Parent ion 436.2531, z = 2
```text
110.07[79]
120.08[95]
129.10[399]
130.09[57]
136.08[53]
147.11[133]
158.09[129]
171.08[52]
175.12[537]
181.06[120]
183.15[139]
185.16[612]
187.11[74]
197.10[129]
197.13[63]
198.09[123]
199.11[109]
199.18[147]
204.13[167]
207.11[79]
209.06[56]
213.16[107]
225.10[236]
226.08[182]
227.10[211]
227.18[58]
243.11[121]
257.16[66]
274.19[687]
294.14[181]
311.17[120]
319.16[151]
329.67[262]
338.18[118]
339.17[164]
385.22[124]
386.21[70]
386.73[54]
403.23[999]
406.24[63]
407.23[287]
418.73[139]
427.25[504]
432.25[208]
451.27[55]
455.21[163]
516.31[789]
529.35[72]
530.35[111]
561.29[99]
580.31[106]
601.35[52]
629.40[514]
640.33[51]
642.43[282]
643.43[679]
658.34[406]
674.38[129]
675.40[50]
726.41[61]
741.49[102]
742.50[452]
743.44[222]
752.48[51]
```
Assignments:
175.12  y1
274.19  y2
403.23  y3
516.31  y4
629.40  y5
743.44  y6
243.11  b2
158.09  y1-NH3
257.16  y2-NH3
385.22  y3-H2O
726.41  y6-NH3
225.10  b2-H2O
226.08  b2-NH3
338.18  b3-H2O
339.17  b3-NH3
451.27  b4-H2O
580.31  b5-H2O
427.25  parent-H2O++
Putative peptide: QNLIEVR
Confidence: confident
Mods: none
Elemental formula: C37H66N12O12
Calculated mass: 870.4923 Da
Error: -0.8 ppm
Intensity explained: 43%

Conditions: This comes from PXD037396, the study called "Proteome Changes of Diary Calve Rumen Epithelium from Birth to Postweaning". The sample analysed here came from Bos taurus. Sample conditions: strain: Holstein; material: rumen epithelium. Proteins were digested with trypsin. Data were collected with HCD fragmentation on Q Exactive HF.